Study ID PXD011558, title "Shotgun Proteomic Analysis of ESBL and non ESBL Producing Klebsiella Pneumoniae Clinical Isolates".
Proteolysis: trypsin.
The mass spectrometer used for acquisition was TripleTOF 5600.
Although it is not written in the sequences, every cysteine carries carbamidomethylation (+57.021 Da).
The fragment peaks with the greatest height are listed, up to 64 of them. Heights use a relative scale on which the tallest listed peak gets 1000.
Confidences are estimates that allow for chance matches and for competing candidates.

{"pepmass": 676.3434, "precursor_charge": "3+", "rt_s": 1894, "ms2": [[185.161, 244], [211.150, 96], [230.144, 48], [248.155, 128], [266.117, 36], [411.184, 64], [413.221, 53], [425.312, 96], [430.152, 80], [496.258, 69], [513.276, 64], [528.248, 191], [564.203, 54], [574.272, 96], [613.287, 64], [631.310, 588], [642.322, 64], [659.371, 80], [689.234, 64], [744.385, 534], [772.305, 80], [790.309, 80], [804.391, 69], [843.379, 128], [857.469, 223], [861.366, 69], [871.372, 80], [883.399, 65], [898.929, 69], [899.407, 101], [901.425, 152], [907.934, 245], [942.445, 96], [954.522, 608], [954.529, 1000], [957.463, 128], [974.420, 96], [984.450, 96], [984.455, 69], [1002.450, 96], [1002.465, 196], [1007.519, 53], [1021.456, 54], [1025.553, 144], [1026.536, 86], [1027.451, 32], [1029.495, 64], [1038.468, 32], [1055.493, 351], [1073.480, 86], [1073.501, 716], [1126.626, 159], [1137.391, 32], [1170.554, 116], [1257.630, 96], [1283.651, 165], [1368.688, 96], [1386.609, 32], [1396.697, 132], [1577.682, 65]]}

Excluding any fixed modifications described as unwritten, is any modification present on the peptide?
None to report.

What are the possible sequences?
LVEYHQMTAPLIGYYTK (firm, 99%)

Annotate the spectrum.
{"a2": 185.161, "y2-H2O": 230.144, "y2": 248.155, "y9(2+)": 513.276, "b9-H2O(2+)": 528.248, "y4": 574.272, "y5-H2O": 613.287, "y5": 631.310, "b5": 642.322, "y6": 744.385, "y7": 857.469, "b7-H2O": 883.399, "y15-H2O(2+)": 898.929, "y15-NH3(2+)": 899.407, "b7": 901.425, "y15(2+)": 907.934, "y8": 954.529, "y16(2+)": 957.463, "b8-H2O": 984.455, "b8": 1002.465, "y9-H2O": 1007.519, "y9": 1025.553, "b9-H2O": 1055.493, "b9": 1073.501, "y10": 1126.626, "b10": 1170.554, "y11": 1257.630, "b11": 1283.651, "y12-NH3": 1368.688, "b12": 1396.697}

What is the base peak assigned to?
m/z 954.529 represents y8, namely the last 8 residues (PLIGYYTK), charge 1+.

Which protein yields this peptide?
Adenylate kinase (adk, A6T5N7), residues 168 to 184.